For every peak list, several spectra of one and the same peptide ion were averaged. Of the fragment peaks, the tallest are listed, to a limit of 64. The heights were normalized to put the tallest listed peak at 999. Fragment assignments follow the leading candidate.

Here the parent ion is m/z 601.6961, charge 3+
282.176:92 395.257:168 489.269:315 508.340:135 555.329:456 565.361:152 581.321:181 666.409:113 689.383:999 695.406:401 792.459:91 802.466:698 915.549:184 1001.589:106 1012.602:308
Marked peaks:
ion	m/z
y4+	489.27
y6+	689.38
y7+	802.47
y8+	915.55
y9+	1012.60
y10++	555.33
b3+	282.18
b4+	395.26
b5+	508.34
b6+	565.36
b10+	1001.59
Match: PIALLGEPPLLSISNLR, very high, 99%
Formula: C83H143N21O23 | Share of listed intensity explained: 82%

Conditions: The biological source of the sample is Zea mays. Fragmentation was done with CID.